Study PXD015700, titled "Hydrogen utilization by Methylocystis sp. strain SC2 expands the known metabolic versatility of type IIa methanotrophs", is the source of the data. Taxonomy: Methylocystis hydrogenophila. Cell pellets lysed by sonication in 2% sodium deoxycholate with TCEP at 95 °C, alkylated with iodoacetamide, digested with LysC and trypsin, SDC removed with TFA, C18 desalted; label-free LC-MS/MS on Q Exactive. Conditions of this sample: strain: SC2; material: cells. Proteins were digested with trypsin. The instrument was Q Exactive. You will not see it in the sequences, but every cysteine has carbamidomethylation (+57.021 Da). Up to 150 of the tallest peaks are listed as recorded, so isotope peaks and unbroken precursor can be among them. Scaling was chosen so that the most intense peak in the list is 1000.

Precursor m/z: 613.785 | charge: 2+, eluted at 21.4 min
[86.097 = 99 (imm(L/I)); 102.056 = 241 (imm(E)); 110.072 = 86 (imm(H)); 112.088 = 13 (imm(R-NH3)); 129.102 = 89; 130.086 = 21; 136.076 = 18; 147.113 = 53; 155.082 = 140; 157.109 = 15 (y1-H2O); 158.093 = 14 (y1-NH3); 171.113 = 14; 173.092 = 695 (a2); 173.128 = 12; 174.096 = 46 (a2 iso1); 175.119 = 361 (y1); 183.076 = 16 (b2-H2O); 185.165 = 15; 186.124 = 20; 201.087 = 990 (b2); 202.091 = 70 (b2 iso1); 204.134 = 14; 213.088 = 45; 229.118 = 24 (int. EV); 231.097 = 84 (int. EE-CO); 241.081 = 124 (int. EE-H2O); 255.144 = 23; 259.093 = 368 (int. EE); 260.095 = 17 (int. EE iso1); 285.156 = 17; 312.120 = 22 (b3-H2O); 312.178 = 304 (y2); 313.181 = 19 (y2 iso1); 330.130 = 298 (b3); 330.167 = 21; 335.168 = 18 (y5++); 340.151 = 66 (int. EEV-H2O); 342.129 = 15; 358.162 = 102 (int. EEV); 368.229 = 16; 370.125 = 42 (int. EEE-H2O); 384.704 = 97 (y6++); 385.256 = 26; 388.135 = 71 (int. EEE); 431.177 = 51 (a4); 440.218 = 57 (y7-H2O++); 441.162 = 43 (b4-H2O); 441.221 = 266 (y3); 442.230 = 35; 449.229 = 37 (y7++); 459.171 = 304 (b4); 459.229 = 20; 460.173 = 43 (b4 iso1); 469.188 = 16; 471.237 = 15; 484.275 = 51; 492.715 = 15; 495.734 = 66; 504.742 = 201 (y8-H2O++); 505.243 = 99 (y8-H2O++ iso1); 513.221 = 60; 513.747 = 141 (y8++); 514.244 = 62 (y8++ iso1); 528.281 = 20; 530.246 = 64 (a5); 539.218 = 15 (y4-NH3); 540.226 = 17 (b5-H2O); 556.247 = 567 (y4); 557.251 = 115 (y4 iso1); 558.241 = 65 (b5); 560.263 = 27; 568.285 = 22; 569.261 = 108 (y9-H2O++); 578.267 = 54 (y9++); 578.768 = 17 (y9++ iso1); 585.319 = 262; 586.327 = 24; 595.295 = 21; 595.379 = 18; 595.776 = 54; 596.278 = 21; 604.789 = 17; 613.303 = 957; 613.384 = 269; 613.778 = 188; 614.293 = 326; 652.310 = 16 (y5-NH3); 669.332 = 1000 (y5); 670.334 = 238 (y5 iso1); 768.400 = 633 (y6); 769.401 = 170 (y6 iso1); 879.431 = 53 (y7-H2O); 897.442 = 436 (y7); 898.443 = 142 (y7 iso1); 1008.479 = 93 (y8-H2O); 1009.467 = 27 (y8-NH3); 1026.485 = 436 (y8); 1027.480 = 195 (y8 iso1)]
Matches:
1) AEEEVIDEHR	secure, 99%
Mods: none
Calculated mass: 1225.5575 Da
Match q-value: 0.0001
Observed mass: 1225.555 Da
Order not fixed by the main ion series: none